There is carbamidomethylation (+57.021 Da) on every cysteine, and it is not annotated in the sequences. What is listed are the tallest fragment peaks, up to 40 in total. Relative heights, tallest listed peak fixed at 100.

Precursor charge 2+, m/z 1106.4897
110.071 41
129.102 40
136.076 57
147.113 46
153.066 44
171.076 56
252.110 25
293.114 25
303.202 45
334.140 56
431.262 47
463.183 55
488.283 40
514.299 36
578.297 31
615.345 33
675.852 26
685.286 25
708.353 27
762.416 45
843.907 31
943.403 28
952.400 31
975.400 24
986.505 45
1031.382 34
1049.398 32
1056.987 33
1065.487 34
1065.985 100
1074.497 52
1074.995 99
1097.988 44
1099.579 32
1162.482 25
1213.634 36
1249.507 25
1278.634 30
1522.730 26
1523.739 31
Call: [Acetyl]-AGYEYGDHNLSHFTM[Oxidation]GAGVK
Assignment confidence: highly likely
Could also be: n/a
Mods: acetylation on the N-terminus and oxidation on M15
Elemental formula: C97H138N26O32S
Monoisotopic mass: 2210.9691 Da
Mass error: -1.9 ppm
Observed mass: 2210.965 Da
Annotation: {"147.11": "y1 +K", "303.20": "y3 +GV", "431.26": "y5 +GA", "578.30": "y6 +M[Oxidation]", "171.08": "b2 +[Acetyl]-AG", "334.14": "b3 +Y", "463.18": "b4 +E", "1049.40": "b9", "1162.48": "b10 +L", "1249.51": "b11 +S", "129.10": "y1-H2O", "514.30": "y6-CH4SO", "615.35": "y7-CH4SO", "762.42": "y8-CH4SO", "986.51": "y10-CH4SO", "1213.63": "y12-CH4SO", "153.07": "b2-H2O", "1031.38": "b9-H2O", "975.40": "b18-NH3^2", "1074.50": "precursor-CH4SO^2", "1097.99": "precursor-NH3^2", "252.11": "internal HN", "293.11": "internal YE", "110.07": "immonium H", "136.08": "immonium Y", "1075.00": "precursor-CH4SO^2 isotope"}

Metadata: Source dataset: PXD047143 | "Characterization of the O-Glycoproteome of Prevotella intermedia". This sample is of Prevotella intermedia ATCC 25611 = DSM 20706 origin. Conditions of this sample: strain: ATCC 25611. For digestion, trypsin was used. Source instrument: Orbitrap Fusion Lumos.